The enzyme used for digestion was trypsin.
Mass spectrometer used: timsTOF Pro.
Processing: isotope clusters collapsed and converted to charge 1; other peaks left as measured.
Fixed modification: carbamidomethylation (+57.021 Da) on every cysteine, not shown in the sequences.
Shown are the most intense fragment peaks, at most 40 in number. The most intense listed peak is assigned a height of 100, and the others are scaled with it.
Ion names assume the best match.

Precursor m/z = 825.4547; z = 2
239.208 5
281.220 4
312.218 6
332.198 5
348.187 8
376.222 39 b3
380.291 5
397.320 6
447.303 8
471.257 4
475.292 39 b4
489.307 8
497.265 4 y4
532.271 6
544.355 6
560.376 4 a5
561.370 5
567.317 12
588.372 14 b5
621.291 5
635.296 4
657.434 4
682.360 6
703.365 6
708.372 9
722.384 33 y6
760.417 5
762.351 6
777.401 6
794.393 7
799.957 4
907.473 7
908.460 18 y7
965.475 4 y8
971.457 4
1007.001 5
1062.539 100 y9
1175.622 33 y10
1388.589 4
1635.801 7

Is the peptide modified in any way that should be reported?
No modification to report.

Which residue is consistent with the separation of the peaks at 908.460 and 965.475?
Subtraction gives 57.015, which matches the residue mass of glycine (G) (57.021).

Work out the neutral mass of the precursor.
A neutral mass of 1648.895 Da follows from (m/z − 1.00728) × 2.

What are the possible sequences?
LVYVLPGWPQDLLH - very strong

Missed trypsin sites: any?
No.